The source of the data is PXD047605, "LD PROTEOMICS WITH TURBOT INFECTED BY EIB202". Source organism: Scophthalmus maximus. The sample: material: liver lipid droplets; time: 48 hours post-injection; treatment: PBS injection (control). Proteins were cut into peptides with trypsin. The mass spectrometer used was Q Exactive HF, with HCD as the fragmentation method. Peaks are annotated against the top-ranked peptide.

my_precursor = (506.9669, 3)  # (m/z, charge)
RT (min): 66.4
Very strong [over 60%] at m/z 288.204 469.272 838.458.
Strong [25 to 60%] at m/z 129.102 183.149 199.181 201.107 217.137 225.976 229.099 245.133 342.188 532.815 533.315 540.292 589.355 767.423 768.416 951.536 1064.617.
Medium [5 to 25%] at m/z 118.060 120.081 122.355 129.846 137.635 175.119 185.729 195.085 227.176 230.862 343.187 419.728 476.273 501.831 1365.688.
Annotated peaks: 175.119 is y1 +R, 288.204 is y2 +I, 540.292 is y4 +HD, 767.423 is y6 +NL, 838.458 is y7 +A, 419.728 is y7^2, 951.536 is y8 +I, 476.273 is y8^2, 1064.617 is y9 +L, 532.815 is y9^2, 589.355 is y10^2 +L, 469.272 is y12^3 +PM, 342.188 is b3 +LPM, 183.149 is a2, 199.181 is int. LL-CO, 201.107 is int. PM-CO, 217.137 is int. ML-CO, 227.176 is int. LL, 229.099 is int. PM, 245.133 is int. ML, 533.315 is y9^2 M+1
Peptide: LPMLLIANLHDIR (0.99)
Formula: C69H119N19O17S
Precursor error: +2.4 ppm
Intensity explained: 72%
Observed mass: 1517.879 Da
Order taken from the database: P2-M3, N8-L9, H10-D11